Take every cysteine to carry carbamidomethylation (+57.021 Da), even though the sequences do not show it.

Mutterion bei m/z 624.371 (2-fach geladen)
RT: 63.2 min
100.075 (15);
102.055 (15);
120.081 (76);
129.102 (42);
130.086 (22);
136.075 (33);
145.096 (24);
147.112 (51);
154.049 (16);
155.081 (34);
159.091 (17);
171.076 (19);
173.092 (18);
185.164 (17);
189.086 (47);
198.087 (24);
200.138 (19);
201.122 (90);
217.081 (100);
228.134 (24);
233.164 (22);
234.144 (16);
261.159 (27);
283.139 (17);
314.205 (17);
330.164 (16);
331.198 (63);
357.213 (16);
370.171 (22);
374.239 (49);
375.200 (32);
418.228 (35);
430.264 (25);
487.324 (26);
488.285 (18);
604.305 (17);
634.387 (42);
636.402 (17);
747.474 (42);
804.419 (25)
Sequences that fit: {"ATQSIIFLNIK": 0.99}
Modifications: none; Calculated monoisotopic mass: 1246.7285 Da; Bonds covered: 6 of 10; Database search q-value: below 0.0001; Protein match: SSD domain-containing protein (HMPREF9195_00401, A0AA87NNA2); Protein positions: 162-172; Precursor neutral mass: 1246.727 Da; Stretches of unproven order: A1-T2, Q3-I5, N9-I10
Fragment assignments:
  120.081 Imm-F
  129.102 y1-H2O
  130.086 y1-NH3
  145.096 a2
  147.112 y1
  155.081 b2-H2O
  173.092 b2
  283.139 b3-H2O
  314.205 internal SII
  357.213 y3-NH3
  370.171 b4-H2O
  374.239 y3
  375.200 internal FLN
  487.324 y4
  488.285 internal IFLN
  634.387 y5
  747.474 y6

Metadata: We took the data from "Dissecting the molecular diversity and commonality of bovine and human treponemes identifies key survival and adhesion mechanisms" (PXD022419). Protease: trypsin. The experiment used Q Exactive as its mass spectrometer.